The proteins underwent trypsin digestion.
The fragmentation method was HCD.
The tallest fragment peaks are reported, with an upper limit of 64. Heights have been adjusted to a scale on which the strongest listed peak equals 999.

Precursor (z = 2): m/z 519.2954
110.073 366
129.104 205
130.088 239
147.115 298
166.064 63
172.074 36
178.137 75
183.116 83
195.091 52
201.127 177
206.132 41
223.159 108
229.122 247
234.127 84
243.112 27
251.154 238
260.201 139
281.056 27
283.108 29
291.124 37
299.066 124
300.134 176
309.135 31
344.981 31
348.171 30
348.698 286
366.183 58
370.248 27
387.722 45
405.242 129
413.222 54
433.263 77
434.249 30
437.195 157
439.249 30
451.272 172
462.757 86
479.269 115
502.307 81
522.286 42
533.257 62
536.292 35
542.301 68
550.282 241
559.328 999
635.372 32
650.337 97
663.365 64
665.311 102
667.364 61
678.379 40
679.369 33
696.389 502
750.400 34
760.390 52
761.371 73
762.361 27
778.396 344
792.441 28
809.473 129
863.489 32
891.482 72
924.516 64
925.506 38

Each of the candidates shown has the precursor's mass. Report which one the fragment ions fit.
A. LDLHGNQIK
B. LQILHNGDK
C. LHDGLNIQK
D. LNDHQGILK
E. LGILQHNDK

LDLHGNQIK, candidate A.

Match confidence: 99%
Marked peaks: 147.115 is y1; 260.201 is y2; 502.307 is y4; 559.328 is y5; 696.389 is y6; 348.698 is y6(2+); 809.473 is y7; 405.242 is y7(2+); 462.757 is y8(2+); 229.122 is b2; 479.269 is b4; 536.292 is b5; 650.337 is b6; 778.396 is b7; 891.482 is b8; 129.104 is y1-H2O; 130.088 is y1-NH3; 370.248 is y3-H2O; 542.301 is y5-NH3; 679.369 is y6-NH3; 760.390 is b7-H2O; 761.371 is b7-NH3; 201.127 is a2; 451.272 is a4; 750.400 is a7; 863.489 is a8; 172.074 is internal GN; 195.091 is internal HG; 223.159 is internal LH-CO; 243.112 is internal NQ; 251.154 is internal LH; 300.134 is internal GNQ; 309.135 is internal HGN; 366.183 is internal DLH; 413.222 is internal GNQI; 437.195 is internal HGNQ; 110.073 is immonium H